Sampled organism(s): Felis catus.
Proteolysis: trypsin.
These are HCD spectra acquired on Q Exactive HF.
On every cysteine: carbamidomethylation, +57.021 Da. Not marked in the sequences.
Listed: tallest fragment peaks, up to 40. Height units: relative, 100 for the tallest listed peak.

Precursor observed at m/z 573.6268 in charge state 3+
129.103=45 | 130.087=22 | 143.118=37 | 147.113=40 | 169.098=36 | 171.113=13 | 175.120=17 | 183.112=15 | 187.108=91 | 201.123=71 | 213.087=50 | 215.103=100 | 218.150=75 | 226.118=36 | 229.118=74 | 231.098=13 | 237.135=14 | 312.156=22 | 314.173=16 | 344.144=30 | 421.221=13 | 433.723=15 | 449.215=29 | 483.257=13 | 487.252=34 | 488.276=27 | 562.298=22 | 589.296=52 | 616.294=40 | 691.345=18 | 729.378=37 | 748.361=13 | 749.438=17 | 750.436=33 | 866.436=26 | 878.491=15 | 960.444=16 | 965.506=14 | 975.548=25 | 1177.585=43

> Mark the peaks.
129.103 → y1-H2O
130.087 → y1-NH3
147.113 → y1
187.108 → a2
201.123 → y2-NH3
213.087 → int(PD)
215.103 → b2
218.150 → y2
229.118 → int(VE)
237.135 → int(VH)
312.156 → int(VPD)
314.173 → b3
344.144 → int(DVE)
433.723 → y8(2+)
449.215 → int(PDVH)
483.257 → y9(2+)
487.252 → y5
562.298 → int(PDVHI)
589.296 → y11(2+)
616.294 → y6
691.345 → int(PDVHIE)
729.378 → y7
866.436 → y8
965.506 → y9
1177.585 → y11

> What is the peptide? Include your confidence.
VDVEVPDVHIEGPDAK
Est. probability: 99%
Runners-up: none found

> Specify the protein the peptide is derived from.
AHNAK nucleoprotein (AHNAK, A0ABI8ARF9), residues 4134 to 4149.

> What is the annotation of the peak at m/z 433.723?
m/z 433.723 corresponds to y8(2+), i.e. the last 8 residues (HIEGPDAK), charge 2+.

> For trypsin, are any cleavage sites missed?
Zero.